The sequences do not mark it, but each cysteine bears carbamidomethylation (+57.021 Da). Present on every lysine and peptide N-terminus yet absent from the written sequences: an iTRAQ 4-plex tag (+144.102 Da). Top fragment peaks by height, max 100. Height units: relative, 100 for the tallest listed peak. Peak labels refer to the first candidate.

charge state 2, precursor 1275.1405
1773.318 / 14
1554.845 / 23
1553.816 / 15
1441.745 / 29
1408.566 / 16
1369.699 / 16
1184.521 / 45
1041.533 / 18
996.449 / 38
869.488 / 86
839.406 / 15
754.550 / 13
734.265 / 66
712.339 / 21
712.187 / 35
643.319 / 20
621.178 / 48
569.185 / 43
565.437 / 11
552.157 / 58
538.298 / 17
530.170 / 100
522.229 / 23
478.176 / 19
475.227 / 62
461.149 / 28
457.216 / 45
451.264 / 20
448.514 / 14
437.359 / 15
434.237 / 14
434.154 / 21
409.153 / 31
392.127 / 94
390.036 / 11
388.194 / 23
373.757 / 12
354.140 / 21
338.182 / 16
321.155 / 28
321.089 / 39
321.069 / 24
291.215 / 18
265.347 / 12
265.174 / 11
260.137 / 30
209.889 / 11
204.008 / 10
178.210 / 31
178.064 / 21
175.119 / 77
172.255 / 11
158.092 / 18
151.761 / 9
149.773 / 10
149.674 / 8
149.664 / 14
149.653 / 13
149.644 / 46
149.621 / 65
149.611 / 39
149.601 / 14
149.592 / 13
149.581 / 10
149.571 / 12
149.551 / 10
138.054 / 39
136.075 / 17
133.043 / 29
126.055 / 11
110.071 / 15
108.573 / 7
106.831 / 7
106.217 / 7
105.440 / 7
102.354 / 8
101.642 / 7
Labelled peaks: 175.119 [y1], 338.182 [y2], 451.264 [y3], 538.298 [y4], 869.488 [y7], 1041.533 [y9], 1369.699 [y12], 260.137 [b1], 388.194 [b2], 475.227 [b3], 643.319 [b5], 996.449 [b8], 158.092 [y1-NH3], 321.155 [y2-NH3], 434.237 [y3-NH3], 457.216 [b3-H2O], 712.339 [b6-H2O], 354.140 [internal SHE], 522.229 [internal PASHE], 110.071 [imm(H)], 136.075 [imm(Y)]
Call: DQSPASHEIATNLGDFAISLYR, 0.99
Mods: only the fixed ones | Molecular formula: C109[13C]3H173N30[15N]O37 | Calculated mass: 2548.2680 Da | Explained intensity: 32% | Backbone bonds with an ion: 12 of 21 | Measured neutral mass: 2548.266 Da | Residues the ladder does not order: P4-A5, S6-E8, I9-A10, T11-L13, G14-D15, F16-I18

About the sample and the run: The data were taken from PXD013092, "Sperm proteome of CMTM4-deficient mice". The sample analysed here came from Mus musculus. Experimental condition: material: sperm; itraq mix: Cmtm4 knockout and wild type. Peptides were produced with trypsin as the protease. Instrument | Q Exactive.